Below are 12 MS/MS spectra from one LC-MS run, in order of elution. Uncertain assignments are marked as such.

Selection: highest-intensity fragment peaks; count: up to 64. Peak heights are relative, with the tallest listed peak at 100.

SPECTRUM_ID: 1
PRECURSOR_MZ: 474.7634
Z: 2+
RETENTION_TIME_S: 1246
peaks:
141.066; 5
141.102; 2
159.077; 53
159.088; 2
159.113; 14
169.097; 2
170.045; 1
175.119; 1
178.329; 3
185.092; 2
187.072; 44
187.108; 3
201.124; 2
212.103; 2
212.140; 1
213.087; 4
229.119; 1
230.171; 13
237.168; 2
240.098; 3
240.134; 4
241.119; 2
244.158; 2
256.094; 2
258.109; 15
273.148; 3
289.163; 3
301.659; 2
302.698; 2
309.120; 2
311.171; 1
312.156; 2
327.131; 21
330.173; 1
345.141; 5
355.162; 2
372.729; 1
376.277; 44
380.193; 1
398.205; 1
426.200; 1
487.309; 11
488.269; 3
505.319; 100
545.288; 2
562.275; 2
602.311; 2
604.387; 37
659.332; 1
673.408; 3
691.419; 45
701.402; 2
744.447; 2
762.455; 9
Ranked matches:
* DAASVEK[TMT6plex] (almost certain, 98%)
Cleavages seen: 5 of 6 | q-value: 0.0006 | Order not fixed by the main ion series: D1-A2
Annotation: 159.077 = a2, 159.113 = SV-CO internal, 169.097 = SV-H2O internal, 187.072 = b2, 187.108 = SV internal, 201.124 = VE-CO internal, 229.119 = VE internal, 230.171 = intact tag, 240.098 = b3-H2O, 258.109 = b3, 327.131 = b4-H2O, 345.141 = b4, 372.729 = y5-H2O^2+, 376.277 = y1, 426.200 = b5-H2O, 487.309 = y2-H2O, 505.319 = y2, 604.387 = y3, 673.408 = y4-H2O, 691.419 = y4, 744.447 = y5-H2O, 762.455 = y5

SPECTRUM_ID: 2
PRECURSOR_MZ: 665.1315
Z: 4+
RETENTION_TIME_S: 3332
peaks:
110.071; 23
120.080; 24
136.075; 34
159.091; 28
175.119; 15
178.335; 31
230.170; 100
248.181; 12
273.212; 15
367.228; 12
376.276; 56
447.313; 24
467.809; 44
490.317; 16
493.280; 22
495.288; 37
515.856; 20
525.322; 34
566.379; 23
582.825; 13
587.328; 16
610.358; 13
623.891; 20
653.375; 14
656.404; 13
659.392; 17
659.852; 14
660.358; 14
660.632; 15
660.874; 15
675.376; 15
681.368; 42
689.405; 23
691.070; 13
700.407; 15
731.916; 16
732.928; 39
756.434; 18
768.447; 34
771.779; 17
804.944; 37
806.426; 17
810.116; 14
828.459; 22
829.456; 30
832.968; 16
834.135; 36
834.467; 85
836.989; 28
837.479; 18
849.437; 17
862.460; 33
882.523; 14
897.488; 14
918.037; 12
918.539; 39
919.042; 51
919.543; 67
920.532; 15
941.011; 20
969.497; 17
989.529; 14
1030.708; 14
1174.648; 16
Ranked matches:
* [TMT6plex]-DLEIERPILGQN[Deamidated]DNK[TMT6plex]SK[TMT6plex] (highly likely, 95%)
Cleavages seen: 10 of 16 | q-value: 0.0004 | Order not fixed by the main ion series: L2-E3, P7-I8, G10-N12, N14-S16
Annotation: 230.170 = intact tag, 376.276 = y1, 467.809 = y4^2+, 493.280 = b6^2+, 525.322 = y5^2+, 587.328 = b3, 610.358 = y12^3+, 653.375 = y13^3+, 660.632 = parent-H2O^4+, 660.874 = parent-NH3^4+, 675.376 = y8^2+, 691.070 = y14^3+, 700.407 = b4, 731.916 = y9^2+, 771.779 = y16^3+, 804.944 = b12^2+, 829.456 = b5, 836.989 = y11^2+, 862.460 = b13^2+

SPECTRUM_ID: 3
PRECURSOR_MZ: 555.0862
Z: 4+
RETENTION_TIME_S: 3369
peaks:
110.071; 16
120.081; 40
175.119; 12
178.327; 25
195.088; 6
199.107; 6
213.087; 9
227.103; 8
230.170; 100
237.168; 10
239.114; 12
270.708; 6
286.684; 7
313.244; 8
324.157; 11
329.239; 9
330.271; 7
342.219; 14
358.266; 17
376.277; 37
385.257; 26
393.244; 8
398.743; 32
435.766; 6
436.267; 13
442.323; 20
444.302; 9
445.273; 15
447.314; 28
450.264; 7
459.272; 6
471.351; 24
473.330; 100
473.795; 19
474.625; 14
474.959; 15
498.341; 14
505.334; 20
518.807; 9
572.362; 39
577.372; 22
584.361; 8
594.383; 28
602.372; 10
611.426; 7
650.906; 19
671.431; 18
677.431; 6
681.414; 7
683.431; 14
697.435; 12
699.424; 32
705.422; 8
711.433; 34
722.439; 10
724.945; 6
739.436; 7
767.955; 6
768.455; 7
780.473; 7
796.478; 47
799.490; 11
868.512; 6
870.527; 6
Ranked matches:
* K[TMT6plex]LPDSFFK[TMT6plex]PPEPK[TMT6plex] (about even, 60%)
* [TMT6plex]-KLPDSFFK[TMT6plex]PPEPK[TMT6plex] (about even, 40%)
Annotation for the leading candidate: 120.081 = imm(F), 199.107 = PE-CO internal, 213.087 = PD internal, 227.103 = PE internal, 230.170 = intact tag, 237.168 = y2^2+, 324.157 = PPE internal, 330.271 = a1, 342.219 = b4^2+, 358.266 = y1-H2O, 376.277 = y1, 398.743 = y5^2+, 450.264 = b6-H2O^2+, 459.272 = b6^2+, 471.351 = b2, 473.330 = y2, 474.625 = b8^3+, 474.959 = b8^3+ isotope, 505.334 = FK[TMT6plex] internal, 577.372 = y6^2+, 584.361 = y3-H2O, 602.372 = y3, 650.906 = y7^2+, 681.414 = y4-H2O, 683.431 = b4, 699.424 = y4, 711.433 = b8^2+, 739.436 = SFFK[TMT6plex] internal, 767.955 = y9^2+, 768.455 = y9^2+ isotope, 796.478 = y5

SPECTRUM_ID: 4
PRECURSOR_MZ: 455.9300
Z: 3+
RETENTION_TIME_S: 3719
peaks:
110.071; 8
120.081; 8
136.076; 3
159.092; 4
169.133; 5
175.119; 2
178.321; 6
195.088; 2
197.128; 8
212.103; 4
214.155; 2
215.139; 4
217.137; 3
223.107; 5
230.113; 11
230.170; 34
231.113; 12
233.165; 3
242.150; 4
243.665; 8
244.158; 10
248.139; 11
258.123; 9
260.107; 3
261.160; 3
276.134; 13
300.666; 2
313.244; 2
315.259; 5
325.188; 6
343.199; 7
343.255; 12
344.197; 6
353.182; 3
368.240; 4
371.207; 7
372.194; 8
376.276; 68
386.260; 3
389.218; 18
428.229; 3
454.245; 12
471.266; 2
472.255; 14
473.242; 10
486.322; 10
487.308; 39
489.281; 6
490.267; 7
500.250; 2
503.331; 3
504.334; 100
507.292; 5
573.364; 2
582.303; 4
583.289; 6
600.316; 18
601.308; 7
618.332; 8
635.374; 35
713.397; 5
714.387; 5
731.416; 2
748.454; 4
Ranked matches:
* QFLTQLMQK[TMT6plex] (almost certain, 99%)
Cleavages seen: 7 of 8 | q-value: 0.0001 | Order not fixed by the main ion series: Q1-F2
Annotation: 120.081 = imm(F), 197.128 = LT-H2O internal, 212.103 = TQ-H2O internal, 214.155 = QL-CO internal, 215.139 = LT internal, 230.113 = TQ internal, 230.170 = intact tag, 233.165 = FL-CO internal, 242.150 = QL internal, 244.158 = y2-NH3^2+, 248.139 = a2, 258.123 = b2-H2O, 260.107 = MQ internal, 261.160 = FL internal, 276.134 = b2, 325.188 = LTQ-H2O internal, 343.199 = LTQ internal, 371.207 = b3-H2O, 372.194 = b3-NH3, 376.276 = y1, 389.218 = b3, 472.255 = b4-H2O, 473.242 = b4-NH3, 486.322 = y2-H2O, 487.308 = y2-NH3, 489.281 = y6^2+, 490.267 = b4, 504.334 = y2, 600.316 = b5-H2O, 618.332 = b5, 635.374 = y3, 713.397 = b6-H2O, 714.387 = b6-NH3, 731.416 = b6, 748.454 = y4

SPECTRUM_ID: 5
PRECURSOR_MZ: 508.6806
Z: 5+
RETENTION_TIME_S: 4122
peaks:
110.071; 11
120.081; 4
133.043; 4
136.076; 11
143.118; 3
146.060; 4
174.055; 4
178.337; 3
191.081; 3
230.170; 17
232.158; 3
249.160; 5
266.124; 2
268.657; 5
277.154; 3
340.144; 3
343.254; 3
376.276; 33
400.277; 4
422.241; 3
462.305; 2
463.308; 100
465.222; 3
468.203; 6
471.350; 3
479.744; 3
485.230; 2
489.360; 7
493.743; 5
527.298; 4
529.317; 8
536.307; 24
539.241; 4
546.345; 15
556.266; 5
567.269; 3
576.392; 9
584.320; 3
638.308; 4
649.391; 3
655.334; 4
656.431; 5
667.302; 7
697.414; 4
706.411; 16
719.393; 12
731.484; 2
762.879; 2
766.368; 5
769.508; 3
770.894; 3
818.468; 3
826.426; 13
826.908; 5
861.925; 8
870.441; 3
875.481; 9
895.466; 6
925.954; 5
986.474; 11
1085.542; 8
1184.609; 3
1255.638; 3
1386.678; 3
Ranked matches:
* YLLHGLEC[Carbamidomethyl]VVAMHQAQLISK[TMT6plex] (almost certain, 99%)
Cleavages seen: 13 of 19 | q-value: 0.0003 | Order not fixed by the main ion series: Y1-L2, L3-H4, L6-C8, H13-A15
Annotation: 110.071 = imm(H), 133.043 = imm(C(cam)), 136.076 = imm(Y), 230.170 = intact tag, 232.158 = y2^2+, 249.160 = a2, 266.124 = HQ internal, 277.154 = b2, 340.144 = AMH internal, 376.276 = y1, 463.308 = y2, 465.222 = HQAQ internal, 468.203 = AMHQ internal, 493.743 = b8^2+, 527.298 = b4, 576.392 = y3, 584.320 = b5, 655.334 = b17^3+, 861.925 = b15^2+, 925.954 = b16^2+, 986.474 = b8, 1085.542 = b9, 1184.609 = b10, 1255.638 = b11, 1386.678 = b12

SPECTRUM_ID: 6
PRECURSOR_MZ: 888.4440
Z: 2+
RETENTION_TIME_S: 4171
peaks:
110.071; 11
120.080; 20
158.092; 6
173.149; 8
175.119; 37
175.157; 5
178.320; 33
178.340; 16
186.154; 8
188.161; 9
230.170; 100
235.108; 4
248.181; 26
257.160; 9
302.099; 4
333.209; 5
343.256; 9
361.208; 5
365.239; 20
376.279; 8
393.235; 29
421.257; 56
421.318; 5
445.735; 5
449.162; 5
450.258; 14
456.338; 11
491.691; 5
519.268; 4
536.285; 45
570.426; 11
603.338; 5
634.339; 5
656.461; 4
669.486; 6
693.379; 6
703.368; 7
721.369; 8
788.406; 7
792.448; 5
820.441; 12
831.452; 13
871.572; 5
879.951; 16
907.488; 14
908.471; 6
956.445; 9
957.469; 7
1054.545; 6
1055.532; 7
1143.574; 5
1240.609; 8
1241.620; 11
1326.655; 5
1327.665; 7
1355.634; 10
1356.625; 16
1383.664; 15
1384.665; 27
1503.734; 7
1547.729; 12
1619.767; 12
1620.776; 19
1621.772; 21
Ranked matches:
* [TMT6plex]-YGPSSVSFADDFVR (almost certain, 99%)
Cleavages seen: 10 of 13 | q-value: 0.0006 | Order not fixed by the main ion series: P3-S4, A9-D10, F12-V13
Annotation: 120.080 = imm(F), 158.092 = y1-NH3, 175.119 = y1, 230.170 = intact tag, 257.160 = y2-NH3, 302.099 = ADD internal, 365.239 = a1, 393.235 = b1, 421.257 = y3, 450.258 = b2, 536.285 = y4, 634.339 = b4, 693.379 = a5, 703.368 = b5-H2O, 721.369 = b5, 792.448 = a6, 820.441 = b6, 907.488 = b7, 956.445 = y8, 1054.545 = b8, 1055.532 = y9, 1240.609 = b10, 1241.620 = b10 isotope, 1326.655 = y12, 1327.665 = y12 isotope, 1355.634 = b11, 1383.664 = y13

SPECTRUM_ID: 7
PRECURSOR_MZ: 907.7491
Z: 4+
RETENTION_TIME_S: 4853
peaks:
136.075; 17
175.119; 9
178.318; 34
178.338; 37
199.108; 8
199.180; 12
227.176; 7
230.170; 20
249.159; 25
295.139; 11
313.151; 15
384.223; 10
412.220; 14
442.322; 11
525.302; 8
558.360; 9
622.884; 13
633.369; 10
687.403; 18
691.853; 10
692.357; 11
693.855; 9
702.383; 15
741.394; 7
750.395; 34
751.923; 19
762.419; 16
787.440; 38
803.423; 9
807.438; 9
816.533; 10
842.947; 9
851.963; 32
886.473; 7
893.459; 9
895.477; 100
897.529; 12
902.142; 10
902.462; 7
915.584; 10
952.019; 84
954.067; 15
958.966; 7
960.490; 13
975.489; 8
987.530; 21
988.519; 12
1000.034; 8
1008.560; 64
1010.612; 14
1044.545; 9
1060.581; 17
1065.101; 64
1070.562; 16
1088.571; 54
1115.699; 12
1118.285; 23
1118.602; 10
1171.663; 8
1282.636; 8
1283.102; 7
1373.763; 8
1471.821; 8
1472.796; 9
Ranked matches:
* IYSLREPQTPTNVIILSEAEEESLVLNK[TMT6plex]GR (almost certain, 99%)
Cleavages seen: 18 of 29 | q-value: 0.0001 | Order not fixed by the main ion series: I1-R5, P7-Q8, P10-T11, N12-V13, S23-L24, L26-G29
Annotation: 136.075 = imm(Y), 175.119 = y1, 199.108 = TP internal, 199.180 = II-CO internal, 227.176 = II internal, 230.170 = intact tag, 249.159 = a2, 295.139 = PTN-H2O internal, 313.151 = PTN internal, 412.220 = PTNV internal, 525.302 = y12^3+, 558.360 = y8^2+, 622.884 = y9^2+, 633.369 = b5, 687.403 = y10^2+, 691.853 = b12-H2O^2+, 692.357 = b12-NH3^2+, 741.394 = b13-H2O^2+, 750.395 = b13^2+, 751.923 = y11^2+, 762.419 = b6, 787.440 = y12^2+, 816.533 = y5, 842.947 = y13-H2O^2+, 851.963 = y13^2+, 886.473 = y14-H2O^2+, 895.477 = y14^2+, 915.584 = y6, 952.019 = y15^2+, 987.530 = b8, 1000.034 = y16-NH3^2+, 1008.560 = y16^2+, 1060.581 = a9, 1065.101 = y17^2+, 1070.562 = b9-H2O, 1088.571 = b9, 1115.699 = y8, 1171.663 = y19^2+

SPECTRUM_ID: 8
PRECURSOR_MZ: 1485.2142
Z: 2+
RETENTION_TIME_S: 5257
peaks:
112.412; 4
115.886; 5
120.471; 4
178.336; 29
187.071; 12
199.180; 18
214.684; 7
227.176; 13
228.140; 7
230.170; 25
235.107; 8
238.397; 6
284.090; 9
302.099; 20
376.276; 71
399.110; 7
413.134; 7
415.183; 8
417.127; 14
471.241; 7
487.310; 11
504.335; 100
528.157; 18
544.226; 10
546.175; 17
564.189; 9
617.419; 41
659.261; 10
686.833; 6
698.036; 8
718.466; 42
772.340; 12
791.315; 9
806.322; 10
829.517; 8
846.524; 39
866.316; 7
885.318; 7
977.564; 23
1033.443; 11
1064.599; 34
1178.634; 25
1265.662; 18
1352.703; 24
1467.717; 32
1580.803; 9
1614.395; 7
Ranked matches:
* LLEDGEDFNLGDALDSSNSMQTIQK[TMT6plex] (almost certain, 99%)
Cleavages seen: 16 of 24 | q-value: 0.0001 | Order not fixed by the main ion series: E3-D4, G5-D7, F8-N9, L10-A13
Annotation: 187.071 = GE internal, 199.180 = a2, 227.176 = b2, 230.170 = intact tag, 284.090 = EDG-H2O internal, 302.099 = EDG internal, 376.276 = y1, 415.183 = LEDG internal, 417.127 = DGED internal, 471.241 = b4, 487.310 = y2-NH3, 504.335 = y2, 617.419 = y3, 718.466 = y4, 772.340 = b7, 846.524 = y5, 977.564 = y6, 1033.443 = b9, 1064.599 = y7, 1178.634 = y8, 1265.662 = y9, 1352.703 = y10, 1467.717 = y11, 1580.803 = y12

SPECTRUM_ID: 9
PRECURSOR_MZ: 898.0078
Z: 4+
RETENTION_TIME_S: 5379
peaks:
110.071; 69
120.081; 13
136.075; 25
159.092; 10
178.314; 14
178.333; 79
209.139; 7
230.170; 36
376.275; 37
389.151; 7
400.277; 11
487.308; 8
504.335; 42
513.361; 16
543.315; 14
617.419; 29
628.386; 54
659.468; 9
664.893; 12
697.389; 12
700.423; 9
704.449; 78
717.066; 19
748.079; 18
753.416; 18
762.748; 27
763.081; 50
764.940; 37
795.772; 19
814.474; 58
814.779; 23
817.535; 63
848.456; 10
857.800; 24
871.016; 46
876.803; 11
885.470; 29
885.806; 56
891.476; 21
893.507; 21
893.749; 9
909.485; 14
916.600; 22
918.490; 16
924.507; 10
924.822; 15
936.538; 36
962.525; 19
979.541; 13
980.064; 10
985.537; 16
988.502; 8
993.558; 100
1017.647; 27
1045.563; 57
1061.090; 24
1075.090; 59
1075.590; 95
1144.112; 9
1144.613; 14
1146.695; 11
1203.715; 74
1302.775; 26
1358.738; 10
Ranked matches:
* [TMT6plex]-GLLN[Deamidated]GASQK[TMT6plex]AEVIMNYHVGETVLSLQK[TMT6plex] as its M+1 isotope (highly likely, 90%)
Cleavages seen: 20 of 26 | Order not fixed by the main ion series: G1-L2, G5-A10
Annotation: 110.071 = imm(H), 136.075 = imm(Y), 230.170 = intact tag, 376.275 = y1, 400.277 = b2, 487.308 = y2-NH3, 504.335 = y2, 513.361 = b3, 617.419 = y3, 628.386 = b4, 700.423 = b10^2+, 704.449 = y4, 762.748 = b17^3+, 763.081 = b17^3+ isotope, 764.940 = b11^2+, 795.772 = b18^3+, 814.474 = b12^2+, 814.779 = b19^3+, 817.535 = y5, 857.800 = b20^3+, 871.016 = b13^2+, 891.476 = b21^3+, 893.507 = parent-NH3^4+, 916.600 = y6, 924.507 = y14^2+, 936.538 = b14^2+, 993.558 = b15^2+, 1017.647 = y7, 1075.090 = b16^2+, 1075.590 = b16^2+ isotope, 1146.695 = y8, 1203.715 = y9, 1302.775 = y10

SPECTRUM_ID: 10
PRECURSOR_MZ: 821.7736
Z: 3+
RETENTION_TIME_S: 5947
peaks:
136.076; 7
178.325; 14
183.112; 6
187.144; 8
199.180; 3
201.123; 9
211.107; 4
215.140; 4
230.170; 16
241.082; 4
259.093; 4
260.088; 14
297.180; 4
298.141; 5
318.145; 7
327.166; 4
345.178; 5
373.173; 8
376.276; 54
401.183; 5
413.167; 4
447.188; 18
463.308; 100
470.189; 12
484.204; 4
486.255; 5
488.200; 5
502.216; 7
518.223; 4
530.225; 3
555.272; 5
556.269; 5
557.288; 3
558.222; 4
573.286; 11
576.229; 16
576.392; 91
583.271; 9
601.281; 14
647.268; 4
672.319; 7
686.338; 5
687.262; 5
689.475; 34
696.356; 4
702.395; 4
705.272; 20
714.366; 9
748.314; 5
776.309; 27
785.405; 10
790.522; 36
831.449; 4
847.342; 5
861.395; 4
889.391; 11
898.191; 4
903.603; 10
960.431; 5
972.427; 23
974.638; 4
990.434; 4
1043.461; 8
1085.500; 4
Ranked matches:
* EVSDGIIAPGYEEEALTILSK[TMT6plex] (almost certain, 99%)
Cleavages seen: 11 of 20 | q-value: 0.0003 | Order not fixed by the main ion series: E1-G5, P9-E14
Annotation: 136.076 = imm(Y), 187.144 = LT-CO internal, 201.123 = a2, 211.107 = b2-H2O, 215.140 = LT internal, 230.170 = intact tag, 241.082 = EE-H2O internal, 259.093 = EE internal, 260.088 = SDG internal, 298.141 = b3-H2O, 318.145 = PGY internal, 373.173 = SDGI internal, 376.276 = y1, 413.167 = b4-H2O, 447.188 = PGYE internal, 463.308 = y2, 470.189 = b5-H2O, 488.200 = b5, 573.286 = a6, 576.229 = PGYEE internal, 576.392 = y3, 583.271 = b6-H2O, 601.281 = b6, 689.475 = y4, 696.356 = b7-H2O, 705.272 = PGYEEE internal, 714.366 = b7, 785.405 = b8, 790.522 = y5, 831.449 = y13-NH3^2+, 903.603 = y6, 974.638 = y7

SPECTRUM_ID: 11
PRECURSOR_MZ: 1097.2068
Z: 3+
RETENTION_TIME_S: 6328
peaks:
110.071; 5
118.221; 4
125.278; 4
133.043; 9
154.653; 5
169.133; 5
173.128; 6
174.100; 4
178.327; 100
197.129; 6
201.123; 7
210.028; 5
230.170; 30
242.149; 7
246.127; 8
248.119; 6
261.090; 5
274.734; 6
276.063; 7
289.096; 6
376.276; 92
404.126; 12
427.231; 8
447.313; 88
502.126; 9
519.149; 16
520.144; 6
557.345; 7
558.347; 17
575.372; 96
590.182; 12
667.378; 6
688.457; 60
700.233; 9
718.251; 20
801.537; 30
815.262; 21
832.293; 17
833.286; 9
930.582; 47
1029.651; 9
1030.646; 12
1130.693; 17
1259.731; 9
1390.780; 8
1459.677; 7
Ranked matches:
* C[Carbamidomethyl]DQDAQNPLSAGLQGAC[Carbamidomethyl]LMETVELLQAK[TMT6plex] (almost certain, 99%)
Cleavages seen: 16 of 27 | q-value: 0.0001 | Order not fixed by the main ion series: C1-D2, P8-L18
Annotation: 133.043 = a1, 173.128 = LS-CO internal, 201.123 = LS internal, 230.170 = intact tag, 242.149 = LQ internal, 261.090 = ME internal, 276.063 = b2, 289.096 = GAC[Carbamidomethyl] internal, 376.276 = y1, 404.126 = b3, 447.313 = y2, 502.126 = b4-NH3, 519.149 = b4, 557.345 = y8-NH3^2+, 558.347 = y3-NH3, 575.372 = y3, 590.182 = b5, 688.457 = y4, 700.233 = b6-H2O, 718.251 = b6, 801.537 = y5, 815.262 = b7-NH3, 832.293 = b7, 930.582 = y6, 1029.651 = y7, 1130.693 = y8, 1259.731 = y9, 1390.780 = y10

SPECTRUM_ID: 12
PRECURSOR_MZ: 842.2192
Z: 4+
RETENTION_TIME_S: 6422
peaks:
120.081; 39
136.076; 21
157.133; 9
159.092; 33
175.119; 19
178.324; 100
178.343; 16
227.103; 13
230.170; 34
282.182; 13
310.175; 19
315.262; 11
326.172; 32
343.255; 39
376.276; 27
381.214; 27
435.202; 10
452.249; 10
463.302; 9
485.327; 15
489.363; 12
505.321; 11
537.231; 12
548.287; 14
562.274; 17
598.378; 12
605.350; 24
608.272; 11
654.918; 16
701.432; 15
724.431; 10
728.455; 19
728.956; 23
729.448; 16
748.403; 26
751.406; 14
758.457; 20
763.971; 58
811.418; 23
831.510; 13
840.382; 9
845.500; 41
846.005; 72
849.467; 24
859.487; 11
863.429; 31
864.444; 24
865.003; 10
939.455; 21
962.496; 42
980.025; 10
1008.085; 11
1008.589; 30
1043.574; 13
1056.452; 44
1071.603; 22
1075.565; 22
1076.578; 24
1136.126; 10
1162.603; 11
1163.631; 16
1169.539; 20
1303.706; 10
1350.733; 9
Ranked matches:
* [TMT6plex]-IPTAK[TMT6plex]PELFAYPLDWSIVDSILMER as its M+3 isotope (almost certain, 99%)
Cleavages seen: 15 of 24 | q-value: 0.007 | Order not fixed by the main ion series: P2-K5, P6-E7, P12-D14, S16-I17, S20-I21, M23-E24
Annotation: 120.081 = imm(F), 136.076 = imm(Y), 159.092 = imm(W), 175.119 = y1, 230.170 = intact tag, 315.262 = a1, 326.172 = PLD internal, 343.255 = b1, 435.202 = y3, 485.327 = b5^2+, 548.287 = y4, 598.378 = b7^2+, 654.918 = b8^2+, 728.455 = b9^2+, 728.956 = b9^2+ isotope, 748.403 = y6, 763.971 = b10^2+, 845.500 = b11^2+, 846.005 = b11^2+ isotope, 863.429 = y7, 962.496 = y8, 1008.085 = b14^2+, 1008.589 = b14^2+ isotope, 1136.126 = b16-NH3^2+, 1162.603 = y10

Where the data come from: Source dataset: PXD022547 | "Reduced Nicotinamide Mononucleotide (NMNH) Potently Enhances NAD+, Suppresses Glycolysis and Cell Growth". The sample under study is from Homo sapiens. Sample details: material: cultured cells. Protease for the digest: trypsin. The measurements used Orbitrap Fusion Lumos as the mass spectrometer and HCD for fragmentation.